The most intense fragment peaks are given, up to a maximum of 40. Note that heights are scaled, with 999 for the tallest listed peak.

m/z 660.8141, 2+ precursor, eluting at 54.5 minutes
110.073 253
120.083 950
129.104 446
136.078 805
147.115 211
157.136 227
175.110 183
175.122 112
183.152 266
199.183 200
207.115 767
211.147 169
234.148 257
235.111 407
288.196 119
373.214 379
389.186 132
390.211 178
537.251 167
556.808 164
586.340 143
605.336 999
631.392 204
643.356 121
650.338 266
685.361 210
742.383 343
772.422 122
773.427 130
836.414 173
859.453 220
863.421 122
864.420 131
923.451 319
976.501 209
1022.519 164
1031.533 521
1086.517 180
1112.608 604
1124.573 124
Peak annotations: imm F (120.083), imm Y (136.078), y(1) (175.122), a(2) (207.115), b(2) (235.111), y(3) (390.211), y(4) (537.251), y(5)-CH4SO (586.340), y(5) (650.338), y(6)-CH4SO (772.422), y(6) (836.414), y(7)-CH4SO (859.453), y(7) (923.451), y(8)-CH4SO (1022.519), y(8) (1086.517)
Putative peptide: SFYSWLM[Oxidation]TNR
How sure: high, 99%
Other possibilities: none found
Formula: C60H85N15O17S | Monoisotopic mass: 1319.5969 Da | Precursor error: +12.7 ppm | Bond coverage: 7 of 9 | Organism: Leuconostoc gelidum | Order taken from the database: S1-F2, T8-N9
Another precursor seems to contribute: SQLSHFYLFIGPSQPEK [z=3] - y(1) (147.115), y(3) (373.214), y(6) (685.361), y(7) (742.383), b(7) (863.421), b(8) (976.501)

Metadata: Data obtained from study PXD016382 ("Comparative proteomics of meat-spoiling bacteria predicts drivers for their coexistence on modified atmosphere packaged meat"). Recorded for this sample: material: bacterial cells; medium: meat simulation medium; time: exponential growth phase. Enzyme: trypsin. Acquisition details: instrument Q Exactive HF-X, fragmentation HCD.